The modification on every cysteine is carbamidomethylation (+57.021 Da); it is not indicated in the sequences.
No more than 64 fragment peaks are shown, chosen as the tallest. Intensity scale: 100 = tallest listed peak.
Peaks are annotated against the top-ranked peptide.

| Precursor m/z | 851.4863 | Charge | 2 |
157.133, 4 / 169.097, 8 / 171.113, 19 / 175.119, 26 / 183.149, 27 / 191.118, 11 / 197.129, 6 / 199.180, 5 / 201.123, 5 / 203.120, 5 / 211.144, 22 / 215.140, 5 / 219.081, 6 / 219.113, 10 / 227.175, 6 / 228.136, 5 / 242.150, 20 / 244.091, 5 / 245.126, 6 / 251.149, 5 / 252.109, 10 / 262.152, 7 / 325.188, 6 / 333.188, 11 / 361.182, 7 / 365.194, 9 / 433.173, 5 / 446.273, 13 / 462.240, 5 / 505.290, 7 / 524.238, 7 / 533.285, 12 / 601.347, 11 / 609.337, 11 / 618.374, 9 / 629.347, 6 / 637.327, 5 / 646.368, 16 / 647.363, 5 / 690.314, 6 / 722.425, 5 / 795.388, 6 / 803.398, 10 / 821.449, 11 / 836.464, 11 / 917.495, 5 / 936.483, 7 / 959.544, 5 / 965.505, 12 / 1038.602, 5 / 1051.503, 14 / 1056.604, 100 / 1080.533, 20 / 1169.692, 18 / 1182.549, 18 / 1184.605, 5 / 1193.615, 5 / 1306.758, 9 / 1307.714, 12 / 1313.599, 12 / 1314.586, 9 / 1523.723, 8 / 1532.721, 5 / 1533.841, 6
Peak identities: y1 +R (175.12), y9 (959.54), y10 +P (1056.60), y11 +L (1169.69), y12 +H (1306.76), b2 +AP (169.10), b5 +LNH (533.29), b6 +L (646.37), y10-18 (1038.60), b6-17 (629.35), a5 (505.29), a6 (618.37), internal PLN (325.19), internal LNH (365.19)
Candidate peptides:
- APLNHLPTLLAVSAER (90%)
Mods: none
Molecular formula: C76H128N22O22
Precursor error: +0.4 ppm
Intensity explained: 34%
Bond coverage: 6 of 15
Protein match: Porphobilinogen deaminase (hemC, Q1LJQ4)
Position in protein: 233-248
Species: Cupriavidus metallidurans
Residues whose order the peaks leave open: A1-P2, L3-N4, T8-E15

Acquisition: The sample was sourced from Cupriavidus metallidurans CH34. Proteolysis: trypsin. Data were collected with HCD fragmentation on Orbitrap Exploris 480.